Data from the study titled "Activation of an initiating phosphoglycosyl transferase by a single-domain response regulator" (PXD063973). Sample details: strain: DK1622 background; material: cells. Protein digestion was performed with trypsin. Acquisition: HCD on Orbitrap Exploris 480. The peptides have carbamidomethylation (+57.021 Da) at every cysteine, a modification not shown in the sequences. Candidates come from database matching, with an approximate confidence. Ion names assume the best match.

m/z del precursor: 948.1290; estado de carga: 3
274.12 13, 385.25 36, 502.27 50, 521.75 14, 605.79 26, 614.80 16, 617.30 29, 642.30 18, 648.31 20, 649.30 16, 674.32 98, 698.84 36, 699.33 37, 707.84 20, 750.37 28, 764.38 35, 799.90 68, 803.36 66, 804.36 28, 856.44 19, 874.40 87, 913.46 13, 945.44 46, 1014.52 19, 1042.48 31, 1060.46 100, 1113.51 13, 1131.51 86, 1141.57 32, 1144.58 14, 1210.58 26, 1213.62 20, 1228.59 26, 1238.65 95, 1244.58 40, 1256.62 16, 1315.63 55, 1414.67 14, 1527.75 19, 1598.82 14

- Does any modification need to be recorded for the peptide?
  Yes. To report: deamidation on N22.

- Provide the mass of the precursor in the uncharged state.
  (m/z − 1.00728) × 3 = 2841.365 Da.

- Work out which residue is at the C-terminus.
  Arginine, i.e. R.

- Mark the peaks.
  502.27 y5
617.30 y6
674.32 y7
803.36 y8
874.40 y9
945.44 y10
1060.46 y11
1131.51 y12
1244.58 y13
1315.63 y14
648.31 b5
1042.48 b9
521.75 b9(2+)
1141.57 b10
1228.59 b11
614.80 b11(2+)
1414.67 b12
707.84 b12(2+)
1527.75 b13
764.38 b13(2+)
1598.82 b14
799.90 b14(2+)
856.44 b15(2+)
649.30 y14-H2O(2+)
1210.58 b11-H2O
605.79 b11-H2O(2+)
698.84 b12-H2O(2+)
699.33 b12-NH3(2+)
274.12 internal SW

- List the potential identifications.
  VNDRYPPEAVSWLALADAAEGN(deam)GAQAR - 98%

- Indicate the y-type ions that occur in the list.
  y5, y6, y7, y8, y9, y10, y11, y12, y13 and y14.

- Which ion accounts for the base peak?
  m/z 1060.46 is assigned as y11, that is, the last 11 residues (DAAEGNGAQAR), charge 1+.